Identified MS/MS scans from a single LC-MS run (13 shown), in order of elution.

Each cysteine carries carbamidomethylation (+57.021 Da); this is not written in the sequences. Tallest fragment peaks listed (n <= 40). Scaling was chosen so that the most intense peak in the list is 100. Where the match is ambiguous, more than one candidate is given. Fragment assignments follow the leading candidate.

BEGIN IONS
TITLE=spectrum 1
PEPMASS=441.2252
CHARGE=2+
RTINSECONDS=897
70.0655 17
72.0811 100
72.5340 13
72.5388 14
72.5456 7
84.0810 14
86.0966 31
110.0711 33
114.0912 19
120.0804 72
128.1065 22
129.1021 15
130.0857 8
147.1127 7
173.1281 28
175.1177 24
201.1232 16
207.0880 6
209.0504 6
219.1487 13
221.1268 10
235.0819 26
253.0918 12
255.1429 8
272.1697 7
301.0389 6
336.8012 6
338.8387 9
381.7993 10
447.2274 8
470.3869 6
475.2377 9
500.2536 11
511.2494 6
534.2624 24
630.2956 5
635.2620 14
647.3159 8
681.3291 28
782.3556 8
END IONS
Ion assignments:
ion	m/z
y1	175.1177
y4	447.2274
y5	534.2624
y6	681.3291
b2	201.1232
a2	173.1281
immonium V	72.0811
immonium F	120.0804
Rank 1: VTFSGNTR
Certainty: very high, 98%
Other possibilities: -
Backbone bonds with an ion: 4 of 7; Order not fixed by the main ion series: V1-T2, G5-T7

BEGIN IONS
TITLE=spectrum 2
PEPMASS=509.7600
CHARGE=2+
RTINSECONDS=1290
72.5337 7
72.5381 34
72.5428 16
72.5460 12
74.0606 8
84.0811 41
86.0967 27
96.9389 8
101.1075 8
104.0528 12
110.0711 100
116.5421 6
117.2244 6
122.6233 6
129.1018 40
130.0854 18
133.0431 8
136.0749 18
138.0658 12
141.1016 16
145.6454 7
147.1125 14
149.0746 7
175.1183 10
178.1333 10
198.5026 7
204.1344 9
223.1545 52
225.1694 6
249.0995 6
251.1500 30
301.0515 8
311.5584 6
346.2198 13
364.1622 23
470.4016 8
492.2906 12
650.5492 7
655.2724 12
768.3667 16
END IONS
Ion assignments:
ion	m/z
y1	147.1125
y2	204.1344
y3	364.1622
y7	768.3667
b2	251.1500
b5	492.2906
y1-H2O	129.1018
y1-NH3	130.0854
b3-H2O	346.2198
a2	223.1545
immonium K-NH3	84.0811
immonium L/I	86.0967
immonium K	101.1075
immonium H	110.0711
immonium C(cam)	133.0431
immonium Y	136.0749
Rank 1: HLLGAYCGK
Certainty: very high, 99%
Other possibilities: -
Backbone bonds with an ion: 5 of 8; Order not fixed by the main ion series: H1-L2, L3-A5

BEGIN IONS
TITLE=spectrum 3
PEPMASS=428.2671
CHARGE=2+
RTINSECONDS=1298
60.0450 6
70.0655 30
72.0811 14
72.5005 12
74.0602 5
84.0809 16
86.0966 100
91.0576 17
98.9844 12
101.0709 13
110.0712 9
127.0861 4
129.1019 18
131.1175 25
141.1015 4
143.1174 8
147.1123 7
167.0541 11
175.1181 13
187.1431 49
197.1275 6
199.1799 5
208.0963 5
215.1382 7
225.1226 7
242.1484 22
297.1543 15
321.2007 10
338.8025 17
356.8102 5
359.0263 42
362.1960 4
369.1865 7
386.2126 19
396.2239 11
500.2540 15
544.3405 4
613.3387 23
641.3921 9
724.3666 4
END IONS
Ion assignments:
ion	m/z
y1	147.1123
y5	544.3405
y6	641.3921
y6++	321.2007
b2	215.1382
y1-H2O	129.1019
b2-H2O	197.1275
a1	74.0602
a2	187.1431
internal-PAQ	297.1543
internal-PAQV	396.2239
immonium P	70.0655
immonium V	72.0811
immonium K-NH3	84.0809
immonium L/I	86.0966
immonium Q	101.0709
Rank 1: TLPAQVVK
Certainty: high, 90%
Other possibilities: -
Backbone bonds with an ion: 3 of 7; Order not fixed by the main ion series: T1-L2, A4-V7

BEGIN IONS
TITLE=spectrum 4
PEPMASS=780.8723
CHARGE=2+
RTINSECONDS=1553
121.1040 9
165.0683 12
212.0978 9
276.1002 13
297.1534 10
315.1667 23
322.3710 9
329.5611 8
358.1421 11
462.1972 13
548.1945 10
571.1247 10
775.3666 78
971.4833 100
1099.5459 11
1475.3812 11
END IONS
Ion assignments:
ion	m/z
y8	775.3666
y10	971.4833
y11	1099.5459
b3	315.1667
b4	462.1972
b3-H2O	297.1534
internal-M[Oxidation]Q	276.1002
Rank 1: NSLM[Oxidation]QPVPSGSSQGR
Certainty: high, 90%
Other possibilities: -
Backbone bonds with an ion: 4 of 14; Order not fixed by the main ion series: N1-L3, P6-V7, P8-R15

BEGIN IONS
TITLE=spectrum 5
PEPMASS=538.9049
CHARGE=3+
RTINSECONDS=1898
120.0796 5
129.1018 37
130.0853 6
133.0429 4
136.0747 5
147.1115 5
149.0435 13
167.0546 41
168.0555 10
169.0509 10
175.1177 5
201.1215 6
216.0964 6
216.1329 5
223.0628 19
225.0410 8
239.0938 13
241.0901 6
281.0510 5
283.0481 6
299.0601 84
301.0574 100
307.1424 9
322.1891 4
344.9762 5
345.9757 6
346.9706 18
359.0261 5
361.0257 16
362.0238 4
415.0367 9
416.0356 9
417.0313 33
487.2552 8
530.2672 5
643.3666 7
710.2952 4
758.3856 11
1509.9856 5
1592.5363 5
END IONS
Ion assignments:
ion	m/z
y1	147.1115
y2	307.1424
y6	710.2952
b4	530.2672
b5	643.3666
b5++	322.1891
b6	758.3856
y1-H2O	129.1018
y1-NH3	130.0853
immonium C(cam)	133.0429
Rank 1: MREIIDM[Oxidation]ACTACK
Certainty: high, 90%
Other possibilities: -
Backbone bonds with an ion: 6 of 12; Order not fixed by the main ion series: M1-I4, A8-A11

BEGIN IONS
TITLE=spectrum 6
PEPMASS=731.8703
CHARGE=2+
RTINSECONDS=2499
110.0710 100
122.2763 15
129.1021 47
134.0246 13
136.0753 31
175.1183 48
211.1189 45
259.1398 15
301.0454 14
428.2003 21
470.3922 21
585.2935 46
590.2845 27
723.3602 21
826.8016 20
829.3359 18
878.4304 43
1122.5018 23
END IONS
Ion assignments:
ion	m/z
y1	175.1183
y7	878.4304
y9	1122.5018
b5	585.2935
y2-NH3	259.1398
b2-NH3	211.1189
precursor-NH3++	723.3602
Rank 1: ARIEDNLNNFTR
Certainty: high, 90%
Other possibilities: -
Backbone bonds with an ion: 3 of 11; Order not fixed by the main ion series: A1-I3, E4-D5, N6-T11

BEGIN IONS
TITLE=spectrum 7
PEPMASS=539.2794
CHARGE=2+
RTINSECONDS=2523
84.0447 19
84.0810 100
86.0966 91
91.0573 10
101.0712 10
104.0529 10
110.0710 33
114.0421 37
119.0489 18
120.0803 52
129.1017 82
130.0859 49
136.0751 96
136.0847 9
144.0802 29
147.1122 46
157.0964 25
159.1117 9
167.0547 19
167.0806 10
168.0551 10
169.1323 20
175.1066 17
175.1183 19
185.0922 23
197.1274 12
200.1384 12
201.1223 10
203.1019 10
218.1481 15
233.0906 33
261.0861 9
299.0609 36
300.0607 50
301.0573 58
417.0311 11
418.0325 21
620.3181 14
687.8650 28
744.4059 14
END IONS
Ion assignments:
ion	m/z
y1	147.1122
y2	218.1481
b2	203.1019
y1-H2O	129.1017
y1-NH3	130.0859
y2-H2O	200.1384
y2-NH3	201.1223
b2-H2O	185.0922
a2	175.1066
immonium E-H2O	84.0447
immonium K-NH3	84.0810
immonium L/I	86.0966
immonium Q	101.0712
Rank 1: TTTWEQLAK
Certainty: high, 90%
Other possibilities: -
Backbone bonds with an ion: 3 of 8; Order not fixed by the main ion series: T3-L7

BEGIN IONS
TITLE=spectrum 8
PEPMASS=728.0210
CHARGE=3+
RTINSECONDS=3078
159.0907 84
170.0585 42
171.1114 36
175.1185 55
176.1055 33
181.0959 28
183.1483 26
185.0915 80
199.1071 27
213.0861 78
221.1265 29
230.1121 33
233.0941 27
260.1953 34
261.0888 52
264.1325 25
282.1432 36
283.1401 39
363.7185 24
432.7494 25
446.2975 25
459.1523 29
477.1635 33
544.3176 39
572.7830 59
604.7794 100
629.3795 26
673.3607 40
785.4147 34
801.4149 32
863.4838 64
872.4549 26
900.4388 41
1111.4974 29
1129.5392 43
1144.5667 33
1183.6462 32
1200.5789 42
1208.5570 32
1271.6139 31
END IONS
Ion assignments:
ion	m/z
y2	260.1953
y4	446.2975
y7	785.4147
y8	900.4388
y10	1129.5392
y11	1200.5789
y12	1271.6139
b2	213.0861
a2	185.0915
a3	282.1432
internal-SAA	230.1121
Rank 1: PDPTTVSAAAAATQDSHDSVLK
Certainty: high, 90%
Other possibilities: -
Backbone bonds with an ion: 8 of 21; Order not fixed by the main ion series: P1-D2, P3-A10, T13-Q14, S16-D18, S19-V20, L21-K22
Looks chimeric with: WGGSAEAGHASSPLAQEAGQLR (3+), giving y1 175.1185, y5 544.3176, y6 673.3607, y7 801.4149, y8 872.4549

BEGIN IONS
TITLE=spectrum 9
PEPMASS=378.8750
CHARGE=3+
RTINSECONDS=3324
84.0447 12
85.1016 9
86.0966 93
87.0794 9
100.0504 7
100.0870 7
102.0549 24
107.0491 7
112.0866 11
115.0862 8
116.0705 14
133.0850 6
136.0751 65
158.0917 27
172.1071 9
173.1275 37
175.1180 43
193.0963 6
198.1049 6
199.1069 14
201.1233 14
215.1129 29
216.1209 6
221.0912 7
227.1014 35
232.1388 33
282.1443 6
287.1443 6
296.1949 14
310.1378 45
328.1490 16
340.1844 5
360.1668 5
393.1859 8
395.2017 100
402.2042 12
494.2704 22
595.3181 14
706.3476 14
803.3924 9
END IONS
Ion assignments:
ion	m/z
y1	175.1180
y2	232.1388
y3	395.2017
y3++	198.1049
y4	494.2704
y5	595.3181
b2	201.1233
y1-NH3	158.0917
y2-NH3	215.1129
y6-H2O	706.3476
y7-H2O	803.3924
y7-H2O++	402.2042
b3-H2O	296.1949
a2	173.1275
internal-YG-CO	193.0963
internal-PE-CO	199.1069
internal-YG	221.0912
internal-PE	227.1014
internal-PET-H2O	310.1378
internal-PET	328.1490
internal-LPE	340.1844
immonium E-H2O	84.0447
immonium L/I	86.0966
immonium E	102.0549
immonium R-NH3	112.0866
immonium Y	136.0751
Rank 1: LSLPETVYGR
Certainty: very high, 99%
Other possibilities: -
Backbone bonds with an ion: 6 of 9; Order not fixed by the main ion series: L1-S2, L3-E5

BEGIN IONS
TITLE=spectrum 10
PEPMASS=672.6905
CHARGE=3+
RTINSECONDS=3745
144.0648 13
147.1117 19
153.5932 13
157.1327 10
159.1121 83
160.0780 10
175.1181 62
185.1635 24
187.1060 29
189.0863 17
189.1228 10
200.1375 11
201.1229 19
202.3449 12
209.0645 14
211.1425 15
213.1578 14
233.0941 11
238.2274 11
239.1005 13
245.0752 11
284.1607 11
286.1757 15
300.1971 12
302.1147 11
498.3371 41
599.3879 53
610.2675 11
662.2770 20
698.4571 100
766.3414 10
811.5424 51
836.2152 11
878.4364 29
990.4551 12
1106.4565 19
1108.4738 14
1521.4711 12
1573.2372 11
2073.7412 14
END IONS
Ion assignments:
ion	m/z
y1	175.1181
y4	498.3371
y5	599.3879
y5++	300.1971
y6	698.4571
y7	811.5424
b2	187.1060
b10	1106.4565
a2	159.1121
internal-VI-CO	185.1635
internal-KA	200.1375
internal-VT	201.1229
internal-PL	211.1425
internal-VI	213.1578
internal-DE	245.0752
Rank 1: SVEEAM[Oxidation]KADEVIVTPLIR
Certainty: high, 90%
Other possibilities: -
Backbone bonds with an ion: 7 of 17; Order not fixed by the main ion series: S1-V2, E3-E10, P15-I17

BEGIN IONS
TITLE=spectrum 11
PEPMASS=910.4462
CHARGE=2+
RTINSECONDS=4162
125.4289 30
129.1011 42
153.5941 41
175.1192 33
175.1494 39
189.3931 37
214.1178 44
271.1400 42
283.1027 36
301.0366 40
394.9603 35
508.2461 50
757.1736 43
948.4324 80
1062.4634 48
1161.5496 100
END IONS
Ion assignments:
ion	m/z
y4	508.2461
y8	948.4324
y9	1062.4634
y10	1161.5496
b2	214.1178
b3	271.1400
y1-H2O	129.1011
Rank 1: VNGQFIVNPDLDTMEK
Certainty: high, 90%
Other possibilities: -
Backbone bonds with an ion: 6 of 15; Order not fixed by the main ion series: V1-N2, Q4-I6, P9-D12, T13-K16

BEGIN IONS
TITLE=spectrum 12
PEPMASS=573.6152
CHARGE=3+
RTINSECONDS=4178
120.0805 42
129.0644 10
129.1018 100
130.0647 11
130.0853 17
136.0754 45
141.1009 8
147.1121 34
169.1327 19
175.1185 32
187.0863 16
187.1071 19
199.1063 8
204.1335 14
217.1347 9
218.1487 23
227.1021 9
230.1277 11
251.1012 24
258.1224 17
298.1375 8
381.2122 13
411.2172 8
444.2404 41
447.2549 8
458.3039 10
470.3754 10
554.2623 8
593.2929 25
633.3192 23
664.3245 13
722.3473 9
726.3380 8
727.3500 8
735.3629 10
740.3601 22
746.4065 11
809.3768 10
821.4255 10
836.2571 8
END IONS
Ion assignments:
ion	m/z
y1	147.1121
y2	218.1487
y4	444.2404
y6	664.3245
y7	735.3629
b2	258.1224
y1-H2O	129.1018
y1-NH3	130.0853
a2	230.1277
internal-PEA	298.1375
immonium Y	136.0754
Rank 1: AWIDAGIEQAGYPEAK
Certainty: high, 90%
Other possibilities: -
Backbone bonds with an ion: 6 of 15; Order not fixed by the main ion series: A1-W2, I3-Q9, G11-Y12, P13-E14

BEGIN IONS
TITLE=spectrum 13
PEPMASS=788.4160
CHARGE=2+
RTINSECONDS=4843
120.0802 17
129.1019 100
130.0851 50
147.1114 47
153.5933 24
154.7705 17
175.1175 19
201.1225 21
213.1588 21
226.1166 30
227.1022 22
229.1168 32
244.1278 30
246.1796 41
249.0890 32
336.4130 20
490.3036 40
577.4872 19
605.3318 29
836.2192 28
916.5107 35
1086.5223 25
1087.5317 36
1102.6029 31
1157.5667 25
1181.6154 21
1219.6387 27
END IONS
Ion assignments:
ion	m/z
y1	147.1114
y2	246.1796
y4	490.3036
y5	605.3318
b2	244.1278
b10	1086.5223
y1-H2O	129.1019
y1-NH3	130.0851
b2-H2O	226.1166
b2-NH3	227.1022
b11-H2O	1181.6154
internal-LS	201.1225
internal-DL	229.1168
Rank 1: KDLSDDALLDLMVK
Certainty: high, 90%
Other possibilities: -
Backbone bonds with an ion: 5 of 13; Order not fixed by the main ion series: K1-D2, L3-L9, L11-M12

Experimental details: The sample originates from Nitrospira moscoviensis. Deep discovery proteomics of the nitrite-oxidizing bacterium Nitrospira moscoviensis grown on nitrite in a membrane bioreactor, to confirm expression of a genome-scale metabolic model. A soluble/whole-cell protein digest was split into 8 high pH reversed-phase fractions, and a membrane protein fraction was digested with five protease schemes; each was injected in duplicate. Recorded for this sample: run type: fraction series; strain: M-1; genome: NZ_CP011801.1; material: cells; medium: NOB mineral salts medium with nitrite; setting: membrane bioreactor, steady state; extract: soluble protein fraction, high pH reversed-phase fractionated; fraction: high pH fraction 4. The peptides come from proteins digested with trypsin. What were the spectra measured on? Q Exactive.